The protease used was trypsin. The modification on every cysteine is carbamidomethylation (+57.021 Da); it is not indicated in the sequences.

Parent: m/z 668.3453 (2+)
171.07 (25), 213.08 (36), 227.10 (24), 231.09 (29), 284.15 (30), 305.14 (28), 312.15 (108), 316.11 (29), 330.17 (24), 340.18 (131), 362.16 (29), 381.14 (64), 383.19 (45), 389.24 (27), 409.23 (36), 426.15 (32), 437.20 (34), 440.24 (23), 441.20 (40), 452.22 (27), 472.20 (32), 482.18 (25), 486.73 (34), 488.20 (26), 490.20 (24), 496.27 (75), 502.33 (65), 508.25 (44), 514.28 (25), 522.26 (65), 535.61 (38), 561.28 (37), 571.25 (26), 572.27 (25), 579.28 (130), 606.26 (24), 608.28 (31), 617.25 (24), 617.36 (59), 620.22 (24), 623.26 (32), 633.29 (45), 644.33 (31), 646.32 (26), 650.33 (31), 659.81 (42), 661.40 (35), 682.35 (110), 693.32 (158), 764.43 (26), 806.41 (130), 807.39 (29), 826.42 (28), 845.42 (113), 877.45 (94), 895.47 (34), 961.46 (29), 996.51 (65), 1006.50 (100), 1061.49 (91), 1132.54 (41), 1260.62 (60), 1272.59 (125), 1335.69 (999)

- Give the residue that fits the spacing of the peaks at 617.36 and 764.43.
  The gap comes to 147.07. The residue that fits is phenylalanine (F), residue mass 147.07.

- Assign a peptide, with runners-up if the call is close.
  {"PEITMFDLNKK": "99%"}

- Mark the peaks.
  {"precursor": 1335.69, "y7-H2O": 877.45, "b9": 1061.49, "y8": 996.51, "y4": 502.33, "y5": 617.36, "y7": 895.47, "y3": 389.24, "y6": 764.43, "b5": 572.27, "b2": 227.10}

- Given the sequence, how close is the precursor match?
  The m/z should be 668.3525 in theory, so the error is -10.8 ppm.

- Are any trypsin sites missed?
  1 missed: after K10.

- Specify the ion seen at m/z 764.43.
  The annotation at m/z 764.43 is y6, which stands for the last 6 residues (FDLNKK), charge 1+.

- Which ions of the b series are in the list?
  b2, b5 and b9.